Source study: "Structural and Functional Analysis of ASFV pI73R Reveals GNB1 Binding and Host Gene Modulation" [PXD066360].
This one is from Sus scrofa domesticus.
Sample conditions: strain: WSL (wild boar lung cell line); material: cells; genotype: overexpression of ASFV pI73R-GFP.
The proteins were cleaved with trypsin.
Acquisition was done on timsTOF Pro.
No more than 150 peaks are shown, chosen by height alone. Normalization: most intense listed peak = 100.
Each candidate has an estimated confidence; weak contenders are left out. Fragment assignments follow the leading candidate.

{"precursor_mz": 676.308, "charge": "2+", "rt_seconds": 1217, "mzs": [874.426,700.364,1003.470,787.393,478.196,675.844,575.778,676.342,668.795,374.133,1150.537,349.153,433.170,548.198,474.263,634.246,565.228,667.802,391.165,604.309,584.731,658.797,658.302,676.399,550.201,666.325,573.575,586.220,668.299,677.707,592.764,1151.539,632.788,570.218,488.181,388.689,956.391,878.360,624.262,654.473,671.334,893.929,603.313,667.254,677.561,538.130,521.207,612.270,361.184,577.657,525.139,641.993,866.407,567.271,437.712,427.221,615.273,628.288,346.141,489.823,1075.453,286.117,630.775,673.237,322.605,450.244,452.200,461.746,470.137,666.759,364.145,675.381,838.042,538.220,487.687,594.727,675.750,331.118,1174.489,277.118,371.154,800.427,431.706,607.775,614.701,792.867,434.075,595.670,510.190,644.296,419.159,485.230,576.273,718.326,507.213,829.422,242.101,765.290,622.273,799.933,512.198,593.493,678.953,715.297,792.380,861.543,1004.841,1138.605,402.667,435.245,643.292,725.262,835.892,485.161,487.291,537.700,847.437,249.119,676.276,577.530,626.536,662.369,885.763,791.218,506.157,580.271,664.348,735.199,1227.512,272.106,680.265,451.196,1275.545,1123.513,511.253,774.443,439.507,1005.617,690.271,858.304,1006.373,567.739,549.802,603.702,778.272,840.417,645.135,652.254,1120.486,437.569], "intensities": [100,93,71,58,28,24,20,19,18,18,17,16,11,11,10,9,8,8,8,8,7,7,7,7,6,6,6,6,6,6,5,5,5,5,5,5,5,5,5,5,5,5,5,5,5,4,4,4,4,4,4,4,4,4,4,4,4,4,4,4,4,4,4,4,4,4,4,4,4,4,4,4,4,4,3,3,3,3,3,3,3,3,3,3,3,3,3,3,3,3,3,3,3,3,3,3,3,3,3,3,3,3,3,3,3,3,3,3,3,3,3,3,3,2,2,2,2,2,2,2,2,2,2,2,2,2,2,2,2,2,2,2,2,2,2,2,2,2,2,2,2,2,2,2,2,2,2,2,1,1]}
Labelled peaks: 277.118 (internal FE), 349.153 (b3), 361.184 (y3), 391.165 (internal NFE), 427.221 (internal SPEI), 437.712 (y8^2+), 474.263 (y4), 478.196 (b4), 548.198 (b5-17), 565.228 (b5), 567.271 (y10-17^2+), 575.778 (y10^2+), 603.313 (y5), 624.262 (a6), 632.788 (y11^2+), 634.246 (b6-18), 652.254 (b6), 667.802 (parent-17^2+), 668.299 (parent-17^2+ 13C), 700.364 (y6), 787.393 (y7), 874.426 (y8), 878.360 (b8), 1003.470 (y9), 1120.486 (b10), 1150.537 (y10), 1151.539 (y10 13C)
Sequence: SNFESSPEIEGR
Assignment confidence: firm, 99%
PTMs: none; Calculated mass: 1350.6052 Da; Explained intensity: 51%; Bond coverage: 10 of 11; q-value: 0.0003; Observed mass: 1350.601 Da